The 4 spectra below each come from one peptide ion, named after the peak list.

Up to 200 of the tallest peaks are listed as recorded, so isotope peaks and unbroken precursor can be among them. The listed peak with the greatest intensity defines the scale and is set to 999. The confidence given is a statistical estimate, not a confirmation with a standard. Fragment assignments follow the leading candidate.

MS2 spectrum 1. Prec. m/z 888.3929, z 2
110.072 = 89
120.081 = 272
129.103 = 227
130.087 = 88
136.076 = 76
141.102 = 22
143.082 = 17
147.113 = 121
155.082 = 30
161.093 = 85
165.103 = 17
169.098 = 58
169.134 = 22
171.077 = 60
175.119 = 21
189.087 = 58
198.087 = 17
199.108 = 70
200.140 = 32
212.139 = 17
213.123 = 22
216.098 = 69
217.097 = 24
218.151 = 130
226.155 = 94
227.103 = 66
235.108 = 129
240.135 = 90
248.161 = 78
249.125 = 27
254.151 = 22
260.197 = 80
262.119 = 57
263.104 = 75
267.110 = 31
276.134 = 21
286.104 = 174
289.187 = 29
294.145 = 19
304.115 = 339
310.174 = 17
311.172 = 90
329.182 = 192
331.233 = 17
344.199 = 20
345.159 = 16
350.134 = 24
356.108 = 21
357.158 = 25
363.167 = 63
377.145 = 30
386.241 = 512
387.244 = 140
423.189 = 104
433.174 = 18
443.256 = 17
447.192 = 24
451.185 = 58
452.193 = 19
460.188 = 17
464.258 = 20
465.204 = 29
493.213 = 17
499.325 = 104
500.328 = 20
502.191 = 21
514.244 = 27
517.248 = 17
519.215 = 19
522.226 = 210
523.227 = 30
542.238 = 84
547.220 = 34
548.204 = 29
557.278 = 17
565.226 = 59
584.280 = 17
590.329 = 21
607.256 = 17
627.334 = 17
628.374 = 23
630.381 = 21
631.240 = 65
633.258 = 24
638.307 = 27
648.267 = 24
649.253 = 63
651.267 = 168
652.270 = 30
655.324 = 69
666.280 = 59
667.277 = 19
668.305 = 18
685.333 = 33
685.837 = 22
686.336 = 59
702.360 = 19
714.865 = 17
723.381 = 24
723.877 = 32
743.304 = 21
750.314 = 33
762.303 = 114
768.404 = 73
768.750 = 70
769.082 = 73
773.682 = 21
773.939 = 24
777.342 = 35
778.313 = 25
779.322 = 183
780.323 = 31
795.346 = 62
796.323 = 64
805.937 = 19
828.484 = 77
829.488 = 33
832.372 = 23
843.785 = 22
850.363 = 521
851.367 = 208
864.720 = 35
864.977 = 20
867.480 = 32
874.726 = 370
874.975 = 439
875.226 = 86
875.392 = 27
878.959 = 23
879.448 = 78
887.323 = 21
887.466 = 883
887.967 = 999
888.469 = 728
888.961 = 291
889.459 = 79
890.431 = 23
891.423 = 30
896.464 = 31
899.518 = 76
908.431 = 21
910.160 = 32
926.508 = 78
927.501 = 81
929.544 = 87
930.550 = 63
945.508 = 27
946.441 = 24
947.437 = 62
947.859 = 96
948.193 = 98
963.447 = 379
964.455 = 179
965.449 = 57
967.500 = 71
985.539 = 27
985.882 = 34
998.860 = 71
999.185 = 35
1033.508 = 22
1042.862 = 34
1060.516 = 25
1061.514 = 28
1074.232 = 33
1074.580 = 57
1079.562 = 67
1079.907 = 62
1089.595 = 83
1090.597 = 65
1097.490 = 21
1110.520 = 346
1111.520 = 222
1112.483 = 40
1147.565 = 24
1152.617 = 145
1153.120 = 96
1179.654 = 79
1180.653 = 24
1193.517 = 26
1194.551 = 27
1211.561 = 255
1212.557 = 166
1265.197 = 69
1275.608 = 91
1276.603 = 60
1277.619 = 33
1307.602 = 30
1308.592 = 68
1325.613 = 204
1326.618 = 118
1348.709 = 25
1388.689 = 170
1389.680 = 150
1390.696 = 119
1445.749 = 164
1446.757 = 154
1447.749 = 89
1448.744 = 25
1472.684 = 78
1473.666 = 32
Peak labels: 120.081 [immonium F], 161.093 [a2], 171.077 [b2-H2O], 189.087 [b2], 286.104 [b3-H2O], 304.115 [b3], 350.134 [internal SDF], 363.167 [internal FNT], 377.145 [internal DFN], 433.174 [b4-H2O], 447.192 [y4-H2O], 451.185 [b4], 465.204 [y4], 522.226 [y5], 523.227 [y5 M+1], 547.220 [b5-H2O], 548.204 [b5-NH3], 565.226 [b5], 633.258 [y6-H2O], 648.267 [b6-H2O], 649.253 [b6-NH3], 651.267 [y6], 652.270 [y6 M+1], 666.280 [b6], 667.277 [b6 M+1], 762.303 [y7-NH3], 779.322 [y7], 780.323 [y7 M+1], 795.346 [b7-H2O], 796.323 [b7-NH3], 832.372 [y8-H2O], 850.363 [y8], 851.367 [y8 M+1], 946.441 [y9-NH3], 963.447 [y9], 964.455 [y9 M+1], 1110.520 [y10], 1111.520 [y10 M+1], 1194.551 [y11-NH3], 1211.561 [y11], 1212.557 [y11 M+1], 1307.602 [y12-H2O], 1308.592 [y12-NH3], 1325.613 [y12], 1326.618 [y12 M+1], 1472.684 [y13]
Top hit: TSDFNTFLAQEGC[+57.0215]TKG
Assignment confidence: good
Alternatives: none close
Formula: C75H114N20O28S
Organism: Homo sapiens

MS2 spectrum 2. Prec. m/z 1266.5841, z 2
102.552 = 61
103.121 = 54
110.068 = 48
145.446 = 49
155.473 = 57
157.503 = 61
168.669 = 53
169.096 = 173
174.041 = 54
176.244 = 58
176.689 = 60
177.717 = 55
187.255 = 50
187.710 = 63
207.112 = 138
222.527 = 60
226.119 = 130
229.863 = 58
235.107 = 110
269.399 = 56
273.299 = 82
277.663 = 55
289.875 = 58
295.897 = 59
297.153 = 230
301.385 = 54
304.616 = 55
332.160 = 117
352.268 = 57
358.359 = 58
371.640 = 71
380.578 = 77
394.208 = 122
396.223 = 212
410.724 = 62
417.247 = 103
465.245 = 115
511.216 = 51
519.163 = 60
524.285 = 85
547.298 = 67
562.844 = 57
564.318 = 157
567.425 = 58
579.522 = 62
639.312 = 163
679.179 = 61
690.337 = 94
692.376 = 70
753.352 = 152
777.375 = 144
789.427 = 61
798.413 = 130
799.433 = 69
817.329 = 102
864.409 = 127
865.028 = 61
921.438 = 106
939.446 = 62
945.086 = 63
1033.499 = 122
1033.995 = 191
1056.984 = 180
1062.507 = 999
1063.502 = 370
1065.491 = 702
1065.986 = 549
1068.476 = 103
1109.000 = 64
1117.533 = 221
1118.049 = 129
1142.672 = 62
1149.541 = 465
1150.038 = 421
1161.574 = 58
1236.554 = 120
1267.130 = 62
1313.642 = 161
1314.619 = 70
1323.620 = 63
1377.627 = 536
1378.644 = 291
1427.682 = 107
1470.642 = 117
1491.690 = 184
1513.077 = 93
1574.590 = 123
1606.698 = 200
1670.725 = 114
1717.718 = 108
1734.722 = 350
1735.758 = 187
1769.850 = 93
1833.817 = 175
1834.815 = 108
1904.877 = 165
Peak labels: 169.096 [internal PA], 207.112 [a2], 226.119 [internal PQ], 235.107 [b2], 297.153 [internal APQ], 332.160 [b3], 394.208 [internal PAPQ], 396.223 [internal PQAV], 417.247 [y4], 465.245 [internal PAPQA], 524.285 [internal PQAVQ], 639.312 [internal PQAVQD], 690.337 [y7], 777.375 [y8], 798.413 [b8], 864.409 [y9], 1056.984 [y21-NH3++], 1062.507 [y11], 1063.502 [y11 M+1], 1065.491 [y21++], 1065.986 [y21++ M+1], 1117.533 [y23-CH4SO++], 1149.541 [y23++], 1150.038 [y23++ M+1], 1323.620 [b13], 1377.627 [y14], 1427.682 [y15-CH4SO], 1470.642 [b14], 1491.690 [y15], 1606.698 [y16], 1717.718 [y17-NH3], 1833.817 [y18], 1834.815 [y18 M+1], 1904.877 [y19]
Top hit: SFPAPQAVQDNPAM[+15.9949]PTSSGSEGNVK
Assignment confidence: firm
Alternatives: none close
Formula: C106H166N30O40S
Organism: Homo sapiens

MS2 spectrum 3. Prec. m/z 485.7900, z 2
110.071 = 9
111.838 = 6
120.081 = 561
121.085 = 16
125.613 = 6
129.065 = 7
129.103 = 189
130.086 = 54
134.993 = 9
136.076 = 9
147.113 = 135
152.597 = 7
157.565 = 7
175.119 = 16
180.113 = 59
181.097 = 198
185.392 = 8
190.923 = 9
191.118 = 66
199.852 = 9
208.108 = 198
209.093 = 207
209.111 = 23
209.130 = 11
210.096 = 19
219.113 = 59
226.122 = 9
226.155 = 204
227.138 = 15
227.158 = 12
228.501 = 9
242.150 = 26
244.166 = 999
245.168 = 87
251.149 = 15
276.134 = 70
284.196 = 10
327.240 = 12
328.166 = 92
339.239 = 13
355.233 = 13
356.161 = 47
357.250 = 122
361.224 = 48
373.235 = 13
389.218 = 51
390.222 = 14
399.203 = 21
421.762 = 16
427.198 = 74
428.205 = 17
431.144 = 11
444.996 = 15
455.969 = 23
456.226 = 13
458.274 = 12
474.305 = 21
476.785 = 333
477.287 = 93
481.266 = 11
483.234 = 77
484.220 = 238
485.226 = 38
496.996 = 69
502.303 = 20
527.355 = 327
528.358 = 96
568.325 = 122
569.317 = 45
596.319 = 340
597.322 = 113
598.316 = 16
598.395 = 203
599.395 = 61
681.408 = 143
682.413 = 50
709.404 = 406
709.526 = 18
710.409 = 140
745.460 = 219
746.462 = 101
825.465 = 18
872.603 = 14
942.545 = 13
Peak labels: 120.081 [immonium F], 121.085 [immonium F M+1], 129.065 [internal AG], 129.103 [y1-H2O], 130.086 [y1-NH3], 147.113 [y1], 191.118 [internal FA-CO], 208.108 [b2-H2O], 209.093 [b2-NH3], 209.111 [b2-H2O M+1], 210.096 [b2-NH3 M+1], 219.113 [internal FA], 226.122 [b2], 226.155 [y2-H2O], 227.138 [y2-NH3], 227.158 [y2-H2O M+1], 242.150 [internal AGL], 244.166 [y2], 245.168 [y2 M+1], 276.134 [internal FAG], 284.196 [internal GLL], 339.239 [y3-H2O], 355.233 [internal AGLL], 356.161 [b3-NH3], 357.250 [y3], 373.235 [y7++], 389.218 [internal FAGL], 390.222 [internal FAGL M+1], 421.762 [y8++], 427.198 [b4-NH3], 428.205 [b4-NH3 M+1], 476.785 [precursor-H2O++], 477.287 [precursor-H2O++ M+1], 483.234 [b5-H2O], 527.355 [y5], 528.358 [y5 M+1], 596.319 [b6-H2O], 597.322 [b6-H2O M+1], 598.395 [y6], 599.395 [y6 M+1], 709.404 [b7-H2O], 710.409 [b7-H2O M+1], 745.460 [y7], 746.462 [y7 M+1]
Top hit: QPFAGLLPK
Assignment confidence: firm
Alternatives: none close
Formula: C47H75N11O11
Organism: Homo sapiens

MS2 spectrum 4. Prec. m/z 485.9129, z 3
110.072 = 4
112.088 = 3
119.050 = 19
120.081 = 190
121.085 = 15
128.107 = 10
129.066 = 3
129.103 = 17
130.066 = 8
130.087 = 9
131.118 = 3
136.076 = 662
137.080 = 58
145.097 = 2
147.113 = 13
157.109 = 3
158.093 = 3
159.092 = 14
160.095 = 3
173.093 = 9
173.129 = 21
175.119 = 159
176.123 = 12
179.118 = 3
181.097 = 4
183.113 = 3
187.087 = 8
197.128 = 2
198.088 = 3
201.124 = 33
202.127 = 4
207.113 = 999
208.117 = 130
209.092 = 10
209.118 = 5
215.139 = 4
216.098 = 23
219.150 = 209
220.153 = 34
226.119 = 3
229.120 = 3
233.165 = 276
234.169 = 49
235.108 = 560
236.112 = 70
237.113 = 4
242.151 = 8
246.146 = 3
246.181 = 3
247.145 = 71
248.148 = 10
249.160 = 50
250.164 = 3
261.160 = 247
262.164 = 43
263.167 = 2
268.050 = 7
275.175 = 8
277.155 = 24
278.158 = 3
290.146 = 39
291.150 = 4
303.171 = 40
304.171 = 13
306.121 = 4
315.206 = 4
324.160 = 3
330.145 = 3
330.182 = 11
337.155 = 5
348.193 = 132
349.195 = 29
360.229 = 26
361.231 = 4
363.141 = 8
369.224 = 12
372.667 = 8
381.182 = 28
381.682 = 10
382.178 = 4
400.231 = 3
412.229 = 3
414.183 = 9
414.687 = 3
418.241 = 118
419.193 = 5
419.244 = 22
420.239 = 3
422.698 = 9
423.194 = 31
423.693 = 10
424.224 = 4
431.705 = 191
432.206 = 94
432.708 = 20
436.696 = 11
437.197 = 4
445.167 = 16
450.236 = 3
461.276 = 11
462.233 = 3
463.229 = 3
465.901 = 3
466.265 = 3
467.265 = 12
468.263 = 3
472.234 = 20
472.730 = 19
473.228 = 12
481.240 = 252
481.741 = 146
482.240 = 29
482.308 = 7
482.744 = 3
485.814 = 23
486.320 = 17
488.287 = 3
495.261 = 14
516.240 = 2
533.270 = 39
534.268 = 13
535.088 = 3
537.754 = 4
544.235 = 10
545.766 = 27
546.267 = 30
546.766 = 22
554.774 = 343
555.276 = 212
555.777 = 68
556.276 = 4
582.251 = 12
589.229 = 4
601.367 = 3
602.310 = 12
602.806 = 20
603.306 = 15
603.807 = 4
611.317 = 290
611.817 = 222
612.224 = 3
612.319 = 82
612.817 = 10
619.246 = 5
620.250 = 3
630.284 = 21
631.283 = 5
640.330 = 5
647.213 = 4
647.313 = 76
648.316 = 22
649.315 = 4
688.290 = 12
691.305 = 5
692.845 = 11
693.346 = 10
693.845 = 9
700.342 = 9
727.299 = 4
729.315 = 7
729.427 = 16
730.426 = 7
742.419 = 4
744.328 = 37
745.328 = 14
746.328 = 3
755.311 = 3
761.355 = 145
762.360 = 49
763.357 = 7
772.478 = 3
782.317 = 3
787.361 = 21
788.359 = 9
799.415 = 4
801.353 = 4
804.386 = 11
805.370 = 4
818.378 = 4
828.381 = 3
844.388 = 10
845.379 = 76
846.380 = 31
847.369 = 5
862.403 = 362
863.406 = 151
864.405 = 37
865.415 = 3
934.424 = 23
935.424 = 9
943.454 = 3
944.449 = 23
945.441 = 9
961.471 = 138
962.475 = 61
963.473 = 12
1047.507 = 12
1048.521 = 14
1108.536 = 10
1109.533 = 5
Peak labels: 112.088 [immonium R-NH3], 120.081 [immonium F], 121.085 [immonium F M+1], 136.076 [immonium Y], 137.080 [immonium Y M+1], 157.109 [y1-H2O], 158.093 [y1-NH3], 173.129 [internal VT-CO], 175.119 [y1], 176.123 [y1 M+1], 183.113 [internal VT-H2O], 198.088 [internal TN-H2O], 201.124 [internal VT], 202.127 [internal VT M+1], 207.113 [a2], 208.117 [a2 M+1], 209.118 [a2 M+2], 216.098 [internal TN], 219.150 [internal FV-CO], 220.153 [internal FV-CO M+1], 233.165 [internal LF-CO], 234.169 [internal LF-CO M+1], 235.108 [b2], 236.112 [b2 M+1], 237.113 [b2 M+2], 247.145 [internal FV], 248.148 [internal FV M+1], 249.160 [internal YL-CO], 250.164 [internal YL-CO M+1], 261.160 [internal LF], 262.164 [internal LF M+1], 263.167 [internal LF M+2], 277.155 [internal YL], 278.158 [internal YL M+1], 290.146 [y2], 291.150 [y2 M+1], 324.160 [y5++], 330.182 [b3-H2O], 348.193 [b3], 349.195 [b3 M+1], 360.229 [internal LFV], 361.231 [internal LFV M+1], 372.667 [y6-NH3++], 381.182 [y6++], 381.682 [y6++ M+1], 400.231 [y3-H2O], 418.241 [y3], 419.244 [y3 M+1], 422.698 [y7-H2O++], 423.194 [y7-NH3++], 423.693 [y7-NH3++ M+1], 424.224 [internal YLF], 431.705 [y7++], 432.206 [y7++ M+1], 432.708 [y7++ M+2], 445.167 [internal TNND], 461.276 [internal LFVT], 462.233 [y11+++], 467.265 [a4], 472.234 [y8-H2O++], 472.730 [y8-NH3++], 473.228 [y8-NH3++ M+1], 481.240 [y8++], 481.741 [y8++ M+1], 482.240 [y8++ M+2], 482.744 [y8++ M+3], 495.261 [b4], 516.240 [y4-NH3], 533.270 [y4], 534.268 [y4 M+1], 545.766 [y9-H2O++], 546.267 [y9-H2O++ M+1], 546.766 [y9-H2O++ M+2], 554.774 [y9++], 555.276 [y9++ M+1], 555.777 [y9++ M+2], 556.276 [y9++ M+3], 602.310 [y10-H2O++], 602.806 [y10-NH3++], 603.306 [y10-NH3++ M+1], 603.807 [y10-NH3++ M+2], 611.317 [y10++], 611.817 [y10++ M+1], 612.319 [y10++ M+2], 612.817 [y10++ M+3], 630.284 [y5-NH3], 631.283 [y5-NH3 M+1], 647.313 [y5], 648.316 [y5 M+1], 649.315 [y5 M+2], 692.845 [y11++], 693.346 [y11++ M+1], 693.845 [y11++ M+2], 744.328 [y6-NH3], 745.328 [y6-NH3 M+1], 746.328 [y6-NH3 M+2], 761.355 [y6], 762.360 [y6 M+1], 763.357 [y6 M+2], 844.388 [y7-H2O], 845.379 [y7-NH3], 846.380 [y7-NH3 M+1], 862.403 [y7], 863.406 [y7 M+1], 864.405 [y7 M+2], 865.415 [y7 M+3], 943.454 [y8-H2O], 944.449 [y8-NH3], 961.471 [y8], 962.475 [y8 M+1], 963.473 [y8 M+2], 1108.536 [y9], 1109.533 [y9 M+1]
Top hit: AYLFVTNNDKDR
Assignment confidence: firm
Alternatives: none close
Formula: C64H98N18O21
Organism: Homo sapiens

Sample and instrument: Taxon: Homo sapiens. Peptides were fragmented with HCD.